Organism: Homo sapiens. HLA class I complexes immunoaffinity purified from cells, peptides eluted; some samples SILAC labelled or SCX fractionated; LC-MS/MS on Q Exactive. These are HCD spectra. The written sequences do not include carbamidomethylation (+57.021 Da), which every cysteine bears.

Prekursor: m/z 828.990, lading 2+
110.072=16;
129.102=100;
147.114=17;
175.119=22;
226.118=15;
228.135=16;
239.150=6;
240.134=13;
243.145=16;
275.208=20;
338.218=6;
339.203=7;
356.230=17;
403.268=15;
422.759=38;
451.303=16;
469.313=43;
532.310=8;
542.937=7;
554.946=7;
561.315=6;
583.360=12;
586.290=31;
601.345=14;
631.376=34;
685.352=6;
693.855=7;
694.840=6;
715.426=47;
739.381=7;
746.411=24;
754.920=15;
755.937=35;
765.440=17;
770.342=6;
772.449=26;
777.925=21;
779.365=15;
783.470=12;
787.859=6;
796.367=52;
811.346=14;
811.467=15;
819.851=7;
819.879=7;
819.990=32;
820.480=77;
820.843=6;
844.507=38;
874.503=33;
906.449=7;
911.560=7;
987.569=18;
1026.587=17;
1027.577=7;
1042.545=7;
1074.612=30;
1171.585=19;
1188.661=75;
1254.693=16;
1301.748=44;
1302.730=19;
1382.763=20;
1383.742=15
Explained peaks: 129.102: y1-H2O, 147.114: y1, 228.135: b2, 243.145: internal NK, 275.208: y2, 338.218: b3-H2O, 339.203: b3-NH3, 356.230: b3, 403.268: y3, 451.303: b4-H2O, 469.313: b4, 532.310: y4, 583.360: b5, 631.376: y5, 715.426: y12++, 746.411: y6, 755.937: b13++, 772.449: y13++, 783.470: b7, 819.990: parent-H2O++, 820.480: parent-NH3++, 874.503: y7, 911.560: b8, 987.569: y8, 1026.587: b9, 1074.612: y9, 1188.661: y10, 1254.693: b11, 1301.748: y11, 1382.763: b12
Likeliest peptide: INKLNSIKDVEQKK - firm, 99%
Elemental formula: C72H129N21O23
Calculated monoisotopic mass: 1655.9570 Da
Explained intensity: 63%
Protein match: ATP-binding cassette sub-family E member 1 (ABCE1, P61221)
Residues: 577-590